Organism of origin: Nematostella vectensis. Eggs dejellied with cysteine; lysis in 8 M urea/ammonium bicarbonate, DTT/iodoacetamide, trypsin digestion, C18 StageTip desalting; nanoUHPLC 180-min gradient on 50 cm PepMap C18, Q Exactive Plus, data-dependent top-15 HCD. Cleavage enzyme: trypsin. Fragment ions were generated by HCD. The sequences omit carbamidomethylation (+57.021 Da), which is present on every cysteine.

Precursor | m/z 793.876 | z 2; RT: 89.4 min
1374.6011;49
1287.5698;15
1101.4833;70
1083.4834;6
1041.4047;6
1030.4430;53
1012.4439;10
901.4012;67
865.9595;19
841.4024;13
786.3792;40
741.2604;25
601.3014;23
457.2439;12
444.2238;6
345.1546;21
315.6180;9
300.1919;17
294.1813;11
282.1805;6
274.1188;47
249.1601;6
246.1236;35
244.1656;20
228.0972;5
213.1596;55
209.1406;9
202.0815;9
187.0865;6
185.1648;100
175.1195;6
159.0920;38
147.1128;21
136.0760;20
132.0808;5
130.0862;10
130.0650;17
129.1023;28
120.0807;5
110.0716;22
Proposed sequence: IVSWAEN[+0.9840]GQGSYFK, almost certain
Formula: C73H103N17O23
Calculated mass: 1585.7413 Da
Intensity explained: 81%
Bond coverage: 10 of 13
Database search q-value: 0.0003
Source protein: Actin-interacting protein 1 (NEMVEDRAFT_v1g164461, A7RZB4)
Protein's organism: Nematostella vectensis
Neutral mass: 1585.737 Da
Order not shown by the fragments: I1-V2, G8-Q9, G10-S11
Fragment assignments: 120.08 = imm. F, 129.10 = y1-18, 130.09 = y1-17, 136.08 = imm. Y, 147.11 = y1, 159.09 = imm. W, 185.16 = a2, 213.16 = b2, 246.12 = int(SW-28), 274.12 = int(SW), 282.18 = b3-18, 294.18 = y2, 300.19 = b3, 345.15 = int(SWA), 444.22 = int(VSWA), 457.24 = y3, 601.30 = y5, 786.38 = y7, 901.40 = y8, 1012.44 = y9-18, 1030.44 = y9, 1083.48 = y10-18, 1101.48 = y10, 1287.57 = y11, 1374.60 = y12